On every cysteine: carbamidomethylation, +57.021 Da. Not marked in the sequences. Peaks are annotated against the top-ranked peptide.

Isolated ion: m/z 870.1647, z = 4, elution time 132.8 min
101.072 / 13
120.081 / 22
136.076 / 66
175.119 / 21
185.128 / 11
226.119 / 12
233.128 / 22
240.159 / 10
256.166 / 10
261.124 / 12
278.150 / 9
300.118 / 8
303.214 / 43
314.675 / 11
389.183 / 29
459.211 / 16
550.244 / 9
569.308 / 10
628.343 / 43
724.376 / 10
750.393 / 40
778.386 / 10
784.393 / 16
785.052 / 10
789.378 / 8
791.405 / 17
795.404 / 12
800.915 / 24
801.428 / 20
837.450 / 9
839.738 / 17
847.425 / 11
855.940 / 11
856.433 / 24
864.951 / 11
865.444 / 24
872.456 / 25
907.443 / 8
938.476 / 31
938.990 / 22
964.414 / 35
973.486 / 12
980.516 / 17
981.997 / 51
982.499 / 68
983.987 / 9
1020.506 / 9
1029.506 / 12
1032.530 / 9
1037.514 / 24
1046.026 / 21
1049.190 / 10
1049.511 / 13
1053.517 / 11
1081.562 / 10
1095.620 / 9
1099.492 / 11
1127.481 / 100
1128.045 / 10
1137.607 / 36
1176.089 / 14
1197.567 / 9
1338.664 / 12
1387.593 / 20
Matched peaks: 175.119 is y1; 303.214 is y2; 1137.607 is y9; 569.308 is y9++; 750.393 is y12++; 800.915 is y13++; 864.951 is y14++; 938.476 is y15++; 981.997 is y16++; 1046.026 is y17++; 1176.089 is y19++; 784.393 is y19+++; 964.414 is b8; 1127.481 is b9; 1387.593 is b11; 855.940 is y14-H2O++; 856.433 is y14-NH3++; 973.486 is y16-NH3++; 1037.514 is y17-NH3++; 1099.492 is a9; 226.119 is PQ internal; 233.128 is YP-CO internal; 261.124 is YP internal; 300.118 is PSD internal; 389.183 is PYQ internal; 101.072 is imm Q; 120.081 is imm F; 136.076 is imm Y; 982.499 is y16++ isotope
Possible identities:
#1 (-17.03)-QAPSDYRYYPYQSFQTPQHPSFLFQDKR (fairly confident)
Monoisotopic mass: 3476.6214 Da | Intensity explained: 64% | Backbone bonds with an ion: 11 of 27 | Source protein: Galectin-3-binding protein (LGALS3BP, Q08380) | Measured neutral mass: 3476.630 Da

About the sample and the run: The sample analysed here came from Homo sapiens. Experimental condition: material: prostate tissue, FFPE radical prostatectomy; extract: whole cell protein extract, FASP digest; method: super-SILAC spike-in, SAX fractionation, Q Exactive. Fragmentation | HCD.